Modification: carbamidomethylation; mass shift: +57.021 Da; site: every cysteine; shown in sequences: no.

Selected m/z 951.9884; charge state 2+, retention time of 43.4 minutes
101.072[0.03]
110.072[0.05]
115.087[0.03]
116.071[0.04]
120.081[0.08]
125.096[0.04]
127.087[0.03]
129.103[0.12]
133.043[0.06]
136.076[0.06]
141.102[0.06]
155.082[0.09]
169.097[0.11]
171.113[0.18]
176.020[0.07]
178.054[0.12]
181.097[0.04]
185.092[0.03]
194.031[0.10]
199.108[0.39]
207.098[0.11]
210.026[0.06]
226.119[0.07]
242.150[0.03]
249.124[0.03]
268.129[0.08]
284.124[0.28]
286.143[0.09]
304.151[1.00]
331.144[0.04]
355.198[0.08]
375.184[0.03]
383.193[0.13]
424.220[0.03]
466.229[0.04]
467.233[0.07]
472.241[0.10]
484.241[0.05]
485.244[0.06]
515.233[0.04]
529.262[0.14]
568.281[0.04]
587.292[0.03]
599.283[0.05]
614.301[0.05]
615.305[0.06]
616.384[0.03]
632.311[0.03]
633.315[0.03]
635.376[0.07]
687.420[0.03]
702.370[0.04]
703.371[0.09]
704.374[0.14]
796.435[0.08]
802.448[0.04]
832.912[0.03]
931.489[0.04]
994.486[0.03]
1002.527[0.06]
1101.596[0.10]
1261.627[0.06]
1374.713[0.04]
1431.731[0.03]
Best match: KFVQLADEAVCIGPAPTS
Certainty: 0.99
Precursor error: +3.4 ppm
Cleavages seen: 12 of 17
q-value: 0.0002
Measured neutral mass: 1901.962 Da
Assignments: Imm-Q at 101.07, Imm-F at 120.08, Imm-C(cam) at 133.04, y2+ at 207.10, GPA internal at 226.12, y3-H2O+ at 286.14, y3+ at 304.15, AVC internal at 331.14, y4+ at 375.18, y5+ at 472.24, y6+ at 529.26, b5+ at 616.38, b6+ at 687.42, b7+ at 802.45, b8+ at 931.49, b9+ at 1002.53, b10+ at 1101.60, b11+ at 1261.63, b12+ at 1374.71, b13+ at 1431.73

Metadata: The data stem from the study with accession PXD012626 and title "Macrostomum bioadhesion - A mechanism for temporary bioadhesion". Biological source: Macrostomum lignano. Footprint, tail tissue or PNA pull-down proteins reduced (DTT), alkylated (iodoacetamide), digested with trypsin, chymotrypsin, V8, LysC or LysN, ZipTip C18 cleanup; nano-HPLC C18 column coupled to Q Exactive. Recorded for this sample: strain: DV1; material: tail tissue; extract: deglycosylated. Digested with Lys-N. Mass spectrometer Q Exactive, fragmentation HCD.